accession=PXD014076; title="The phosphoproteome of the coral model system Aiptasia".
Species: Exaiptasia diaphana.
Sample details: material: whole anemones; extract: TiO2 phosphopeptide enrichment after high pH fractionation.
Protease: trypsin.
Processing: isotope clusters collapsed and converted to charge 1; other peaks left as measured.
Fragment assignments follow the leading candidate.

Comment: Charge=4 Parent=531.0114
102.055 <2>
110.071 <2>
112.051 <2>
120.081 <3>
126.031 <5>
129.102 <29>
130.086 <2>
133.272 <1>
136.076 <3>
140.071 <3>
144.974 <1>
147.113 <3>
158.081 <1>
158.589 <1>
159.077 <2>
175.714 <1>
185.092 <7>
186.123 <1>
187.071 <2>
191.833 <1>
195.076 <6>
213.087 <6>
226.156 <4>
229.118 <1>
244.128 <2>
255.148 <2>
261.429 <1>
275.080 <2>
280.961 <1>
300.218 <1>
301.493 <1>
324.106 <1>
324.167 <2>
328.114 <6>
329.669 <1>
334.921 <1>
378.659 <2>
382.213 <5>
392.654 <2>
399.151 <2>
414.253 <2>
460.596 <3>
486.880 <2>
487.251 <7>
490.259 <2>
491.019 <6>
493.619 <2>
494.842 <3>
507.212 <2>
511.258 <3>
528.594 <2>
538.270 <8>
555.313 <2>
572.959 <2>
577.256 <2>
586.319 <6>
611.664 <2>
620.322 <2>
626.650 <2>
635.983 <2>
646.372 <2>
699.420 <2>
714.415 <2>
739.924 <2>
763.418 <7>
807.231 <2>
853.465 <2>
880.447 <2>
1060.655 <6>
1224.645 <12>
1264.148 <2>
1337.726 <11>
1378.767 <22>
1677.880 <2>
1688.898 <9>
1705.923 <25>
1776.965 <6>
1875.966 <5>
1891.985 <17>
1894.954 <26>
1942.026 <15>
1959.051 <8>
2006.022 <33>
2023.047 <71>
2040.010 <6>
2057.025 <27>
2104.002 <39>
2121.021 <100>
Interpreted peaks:
  147.113 y1
  538.270 y4
  763.418 y6
  382.213 y6 2+
  555.313 y9 2+
  1224.645 y10
  1337.726 y11
  392.654 b6 2+
  528.594 b13 3+
  129.102 y1-H2O
  130.086 y1-NH3
  699.420 y6-CH4SO
  2121.021 prec
  110.071 immonium H
  120.081 immonium F
  136.076 immonium Y
Best match: KY(ph)STSHLDAFKPKPFM(ox)K
Estimated confidence: favoured, 80%
Alternative assignments: none in contention
Precursor neutral mass: 2120.016 Da